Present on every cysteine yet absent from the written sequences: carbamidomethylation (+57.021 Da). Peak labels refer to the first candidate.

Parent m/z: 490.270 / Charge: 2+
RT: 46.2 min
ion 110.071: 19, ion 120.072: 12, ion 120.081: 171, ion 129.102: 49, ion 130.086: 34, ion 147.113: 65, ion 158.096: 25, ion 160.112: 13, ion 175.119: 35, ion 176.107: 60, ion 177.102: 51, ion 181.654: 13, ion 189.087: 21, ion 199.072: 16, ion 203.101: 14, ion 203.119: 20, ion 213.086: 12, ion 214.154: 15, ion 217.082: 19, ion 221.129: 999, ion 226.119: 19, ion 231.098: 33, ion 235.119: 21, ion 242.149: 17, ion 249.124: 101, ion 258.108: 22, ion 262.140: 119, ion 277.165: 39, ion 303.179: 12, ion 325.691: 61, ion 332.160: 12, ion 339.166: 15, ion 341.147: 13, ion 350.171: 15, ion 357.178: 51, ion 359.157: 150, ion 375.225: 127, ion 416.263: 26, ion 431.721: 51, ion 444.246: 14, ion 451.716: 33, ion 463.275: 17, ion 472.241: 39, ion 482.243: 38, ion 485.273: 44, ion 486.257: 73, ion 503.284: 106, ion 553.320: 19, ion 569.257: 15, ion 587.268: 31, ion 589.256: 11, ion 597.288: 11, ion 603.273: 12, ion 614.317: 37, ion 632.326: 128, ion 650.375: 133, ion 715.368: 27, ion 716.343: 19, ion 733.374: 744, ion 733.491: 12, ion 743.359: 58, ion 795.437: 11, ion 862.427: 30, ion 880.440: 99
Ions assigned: 175.119 (y_1); 303.179 (y_2); 416.263 (y_3); 553.320 (y_4); 277.165 (y_4²⁺); 650.375 (y_5); 325.691 (y_5²⁺); 217.082 (b_2); 199.072 (b_2-H2O); 189.087 (a_2); 110.071 (imm H)
Best candidate: DTLPHLQR (prob. 0.90)
Chemical formula: C42H70N14O13
Calculated monoisotopic mass: 978.5247 Da
Share of listed intensity explained: 9%
Bond coverage: 6 of 7
Precursor neutral mass: 978.525 Da
Residues whose order the peaks leave open: D1-T2
Further peaks fit a co-eluting peptide: TFTEQLDK [z=2] - 147.113 (y_1); 249.124 (b_2); 262.140 (y_2); 350.171 (b_3); 375.225 (y_3); 503.284 (y_4); 632.326 (y_5); 733.374 (y_6); 880.440 (y_7)

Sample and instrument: organism=Mycobacterium tuberculosis H37Rv. Digested with trypsin. Instrument of acquisition: Orbitrap Eclipse.